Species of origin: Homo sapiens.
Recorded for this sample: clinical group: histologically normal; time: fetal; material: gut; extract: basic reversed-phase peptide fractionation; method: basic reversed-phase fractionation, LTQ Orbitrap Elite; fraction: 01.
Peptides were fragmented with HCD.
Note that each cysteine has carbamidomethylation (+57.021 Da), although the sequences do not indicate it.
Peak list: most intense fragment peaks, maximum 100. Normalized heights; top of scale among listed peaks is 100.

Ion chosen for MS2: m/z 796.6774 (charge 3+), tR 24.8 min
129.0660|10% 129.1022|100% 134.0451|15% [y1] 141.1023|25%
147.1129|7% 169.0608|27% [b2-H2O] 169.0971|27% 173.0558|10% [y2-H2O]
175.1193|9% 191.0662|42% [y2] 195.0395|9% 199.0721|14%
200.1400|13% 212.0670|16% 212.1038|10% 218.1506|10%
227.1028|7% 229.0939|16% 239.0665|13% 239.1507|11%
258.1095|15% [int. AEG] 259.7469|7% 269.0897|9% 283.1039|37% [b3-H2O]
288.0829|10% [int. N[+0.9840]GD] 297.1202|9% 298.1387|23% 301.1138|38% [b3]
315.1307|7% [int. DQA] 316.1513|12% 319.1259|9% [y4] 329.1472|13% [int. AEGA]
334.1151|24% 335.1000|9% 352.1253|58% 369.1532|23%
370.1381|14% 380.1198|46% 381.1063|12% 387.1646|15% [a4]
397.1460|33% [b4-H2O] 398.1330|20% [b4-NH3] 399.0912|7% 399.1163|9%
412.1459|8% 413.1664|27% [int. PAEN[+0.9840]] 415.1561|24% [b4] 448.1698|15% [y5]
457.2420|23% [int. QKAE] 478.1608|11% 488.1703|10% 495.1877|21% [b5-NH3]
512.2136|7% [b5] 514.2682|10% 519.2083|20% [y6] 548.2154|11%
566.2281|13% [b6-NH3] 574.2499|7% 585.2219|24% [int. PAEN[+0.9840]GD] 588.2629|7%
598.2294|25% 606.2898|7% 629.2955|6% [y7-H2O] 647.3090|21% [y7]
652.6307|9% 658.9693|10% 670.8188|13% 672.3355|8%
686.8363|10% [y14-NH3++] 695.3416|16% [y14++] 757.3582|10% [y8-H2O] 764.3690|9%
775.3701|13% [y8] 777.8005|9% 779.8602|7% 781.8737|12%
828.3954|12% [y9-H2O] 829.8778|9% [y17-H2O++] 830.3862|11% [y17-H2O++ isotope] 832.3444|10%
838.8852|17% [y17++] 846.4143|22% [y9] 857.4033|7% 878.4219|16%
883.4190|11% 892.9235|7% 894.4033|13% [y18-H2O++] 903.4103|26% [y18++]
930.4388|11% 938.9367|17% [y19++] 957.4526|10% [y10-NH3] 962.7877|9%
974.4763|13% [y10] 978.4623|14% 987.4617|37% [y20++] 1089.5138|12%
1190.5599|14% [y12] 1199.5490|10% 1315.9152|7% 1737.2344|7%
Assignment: EGNNPAEN[+0.9840]GDAKTDQAQKAEGAGD (confidence 98%)
Modifications: deamidation on N8 | Elemental formula: C93H146N30O44 | Monoisotopic mass: 2387.0109 Da | Intensity explained: 47% | Backbone bonds with an ion: 16 of 23 | Protein: Non-histone chromosomal protein HMG-17 (HMGN2, P05204) | Taxon: Homo sapiens | Neutral mass: 2387.010 Da | Residues the ladder does not order: E1-N3, N8-D10, A11-K12, T13-D14, G21-A22